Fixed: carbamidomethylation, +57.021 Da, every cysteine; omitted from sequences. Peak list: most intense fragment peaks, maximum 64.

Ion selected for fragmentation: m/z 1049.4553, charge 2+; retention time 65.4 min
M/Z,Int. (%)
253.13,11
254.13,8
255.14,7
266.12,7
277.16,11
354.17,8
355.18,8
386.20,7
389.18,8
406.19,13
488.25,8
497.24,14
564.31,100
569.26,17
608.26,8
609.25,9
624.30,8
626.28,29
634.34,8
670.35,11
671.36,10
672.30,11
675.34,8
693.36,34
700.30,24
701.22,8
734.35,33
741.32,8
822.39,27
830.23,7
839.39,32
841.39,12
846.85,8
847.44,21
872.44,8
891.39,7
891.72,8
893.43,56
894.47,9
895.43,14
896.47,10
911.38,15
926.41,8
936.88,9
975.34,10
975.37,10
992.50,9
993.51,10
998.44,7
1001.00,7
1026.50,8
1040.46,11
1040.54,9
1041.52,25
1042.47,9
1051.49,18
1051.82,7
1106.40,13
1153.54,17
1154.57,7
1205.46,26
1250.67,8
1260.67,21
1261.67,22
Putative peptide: YIEYMCDMVAEEPITPH, 0.99
Molecular formula: C92H136N20O30S3
Theoretical neutral mass: 2096.8893 Da
Precursor error: +3.2 ppm
Bond coverage: 11 of 16
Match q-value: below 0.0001
Source protein: Cyclin-G-associated kinase (GAK, O14976)
Protein positions: 555-571
Organism: Homo sapiens
Observed mass: 2096.896 Da
Fragment matches:
253.13	y2
564.31	y5
693.36	y6
822.39	y7
893.43	y8
992.50	y9
846.85	y14^2
911.38	y15^2
277.16	b2
406.19	b3
569.26	b4
700.30	b5
975.37	b7
1106.40	b8
1205.46	b9
675.34	y6-18
672.30	a5
1040.46	p-18^2

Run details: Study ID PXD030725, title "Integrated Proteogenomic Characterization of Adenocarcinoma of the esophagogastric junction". The biological source of the sample is Homo sapiens. Tissue ground under liquid nitrogen, lysed, TCA precipitated, trypsin digested; phosphopeptides enriched by IMAC; nanoElute reversed-phase gradient, timsTOF Pro in PASEF mode. The sample: material: esophagogastric junction tissue. The protein sample was treated with trypsin for digestion.